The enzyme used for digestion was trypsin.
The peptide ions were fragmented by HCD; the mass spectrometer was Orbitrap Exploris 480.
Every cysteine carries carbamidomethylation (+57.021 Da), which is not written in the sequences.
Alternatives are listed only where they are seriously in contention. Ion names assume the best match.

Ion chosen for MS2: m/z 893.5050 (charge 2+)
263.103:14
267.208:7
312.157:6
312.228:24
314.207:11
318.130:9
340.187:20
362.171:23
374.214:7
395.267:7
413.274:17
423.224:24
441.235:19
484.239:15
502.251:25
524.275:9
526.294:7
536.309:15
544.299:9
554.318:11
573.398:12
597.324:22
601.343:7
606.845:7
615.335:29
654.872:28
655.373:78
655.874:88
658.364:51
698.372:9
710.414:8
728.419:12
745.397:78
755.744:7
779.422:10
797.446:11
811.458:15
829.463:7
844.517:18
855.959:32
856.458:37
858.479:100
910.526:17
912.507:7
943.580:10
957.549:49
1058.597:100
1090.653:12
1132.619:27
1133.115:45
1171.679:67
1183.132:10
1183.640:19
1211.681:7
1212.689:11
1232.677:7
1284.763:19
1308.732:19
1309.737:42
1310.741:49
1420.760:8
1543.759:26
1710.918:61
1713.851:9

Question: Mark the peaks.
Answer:
858.479 → y8
1058.597 → y10
745.397 → y7
1171.679 → y11
658.364 → y6
957.549 → y9
615.335 → b6
502.251 → b5
597.324 → b6-H2O
1284.763 → y12
910.526 → b9-H2O
484.239 → b5-H2O
811.458 → b8-H2O
728.419 → b7
314.207 → internal-LTV
318.130 → internal-TDT
710.414 → b7-H2O
601.343 → y5
829.463 → b8
374.214 → y3

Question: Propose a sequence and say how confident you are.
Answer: AITDTLLTVLSGNLQAR (near certain, 99%)
Likely interfering peptide: VLVTPELTIPGHDDVFVVGDLSLLK (3+, m/z 892.83): b3 312.228, b4 413.274, y5 573.398, y8 844.517, y9 943.580, y10 1090.653